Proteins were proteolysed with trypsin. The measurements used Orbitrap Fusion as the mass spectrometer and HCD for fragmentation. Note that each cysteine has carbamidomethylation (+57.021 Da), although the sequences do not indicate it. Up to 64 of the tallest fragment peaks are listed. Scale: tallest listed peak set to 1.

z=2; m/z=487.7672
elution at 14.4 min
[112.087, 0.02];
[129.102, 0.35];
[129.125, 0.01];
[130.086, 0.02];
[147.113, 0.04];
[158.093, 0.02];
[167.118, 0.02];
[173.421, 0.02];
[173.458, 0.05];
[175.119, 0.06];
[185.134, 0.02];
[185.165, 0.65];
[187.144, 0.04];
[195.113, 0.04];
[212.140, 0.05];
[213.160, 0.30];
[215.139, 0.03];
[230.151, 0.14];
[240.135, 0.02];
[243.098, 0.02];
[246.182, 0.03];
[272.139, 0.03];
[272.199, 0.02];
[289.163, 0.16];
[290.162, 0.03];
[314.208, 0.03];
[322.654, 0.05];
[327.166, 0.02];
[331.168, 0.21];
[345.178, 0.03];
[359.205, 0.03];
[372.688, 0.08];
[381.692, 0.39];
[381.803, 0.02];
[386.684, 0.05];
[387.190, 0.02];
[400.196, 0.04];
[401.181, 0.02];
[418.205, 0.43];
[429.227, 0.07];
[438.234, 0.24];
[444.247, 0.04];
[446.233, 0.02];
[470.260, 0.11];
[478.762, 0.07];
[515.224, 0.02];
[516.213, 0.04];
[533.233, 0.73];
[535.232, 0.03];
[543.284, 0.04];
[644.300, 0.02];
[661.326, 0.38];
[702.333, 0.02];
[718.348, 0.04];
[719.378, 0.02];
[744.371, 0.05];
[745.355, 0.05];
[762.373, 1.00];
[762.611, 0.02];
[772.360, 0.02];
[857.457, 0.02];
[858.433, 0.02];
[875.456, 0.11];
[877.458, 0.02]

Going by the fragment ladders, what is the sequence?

Precursor: m/z 487.7672; charge: 2+; neutral mass: 973.520 Da.

y series (read from the C-terminus; start 19.018, water plus a proton):
y1 175.119: +156.101 = R
y(n) 289.163: +114.044 = perhaps N, or G + G
y(n) 418.205: +129.042 = E
y(n) 533.233: +115.028 = D
y(n) 661.326: +128.093 = K
y(n) 762.373: +101.047 = T
y(n) 875.456: +113.083 = L/I
The whole peptide (MH+) lies 99.07 above the last y ion, matching V

For the b series, read from the N-terminus and start from a proton (1.007):
b2 213.160: +212.153 = possibly L/I + V (order not shown)
b3 314.208: +101.048 = T

Result: VLTKDE{114.044}R, incomplete where a mass is shown. L = Leu or Ile.

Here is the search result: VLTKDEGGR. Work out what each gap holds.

GG weighs 114.043, for the gap of 114.044.
Whole peptide: calculated 973.519 Da, measured 973.520.

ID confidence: 0.99
Matched peaks: 112.087 [imm(R-NH3)]; 158.093 [y1-NH3]; 175.119 [y1]; 185.165 [a2]; 187.144 [internal LT-CO]; 212.140 [internal TK-H2O]; 213.160 [b2]; 215.139 [internal LT]; 230.151 [internal TK]; 272.139 [y3-NH3]; 289.163 [y3]; 314.208 [b3]; 322.654 [y6-NH3 2+]; 327.166 [internal TKD-H2O]; 331.168 [y6 2+]; 345.178 [internal TKD]; 372.688 [y7-H2O 2+]; 381.692 [y7 2+]; 400.196 [y4-H2O]; 401.181 [y4-NH3]; 418.205 [y4]; 429.227 [y8-H2O 2+]; 438.234 [y8 2+]; 478.762 [precursor-H2O 2+]; 515.224 [y5-H2O]; 533.233 [y5]; 644.300 [y6-NH3]; 661.326 [y6]; 744.371 [y7-H2O]; 745.355 [y7-NH3]; 762.373 [y7]; 857.457 [y8-H2O]; 858.433 [y8-NH3]; 875.456 [y8]